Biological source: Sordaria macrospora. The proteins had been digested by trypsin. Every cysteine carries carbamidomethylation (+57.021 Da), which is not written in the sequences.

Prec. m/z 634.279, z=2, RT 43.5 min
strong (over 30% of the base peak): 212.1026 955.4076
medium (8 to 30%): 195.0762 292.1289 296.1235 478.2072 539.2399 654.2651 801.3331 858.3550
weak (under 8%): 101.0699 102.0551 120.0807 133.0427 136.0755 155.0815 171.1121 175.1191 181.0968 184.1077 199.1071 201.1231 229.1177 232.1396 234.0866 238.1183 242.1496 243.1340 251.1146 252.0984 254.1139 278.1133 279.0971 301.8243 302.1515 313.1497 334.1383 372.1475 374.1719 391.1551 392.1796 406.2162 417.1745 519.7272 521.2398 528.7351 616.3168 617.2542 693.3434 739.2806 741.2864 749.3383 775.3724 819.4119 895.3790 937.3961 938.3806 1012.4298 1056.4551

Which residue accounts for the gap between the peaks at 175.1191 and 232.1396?
Observed 57.0205, residue mass 57.0215, matched to glycine (G).

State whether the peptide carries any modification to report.
No.

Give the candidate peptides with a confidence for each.
NPTPGFDFCGR
Est. probability: 0.99

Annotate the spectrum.
120.0807: imm F
133.0427: imm C(cam)
155.0815: int. PG
171.1121: int. PT-CO
175.1191: y1
181.0968: int. PT-H2O
184.1077: a2
195.0762: b2-NH3
199.1071: int. PT
212.1026: b2
232.1396: y2
296.1235: b3-NH3
302.1515: int. PGF
313.1497: b3
417.1745: int. PGFD
478.2072: y8++
519.7272: y9-H2O++
528.7351: y9++
539.2399: y4
654.2651: y5
801.3331: y6
858.3550: y7
937.3961: y8-H2O
938.3806: y8-NH3
955.4076: y8
1056.4551: y9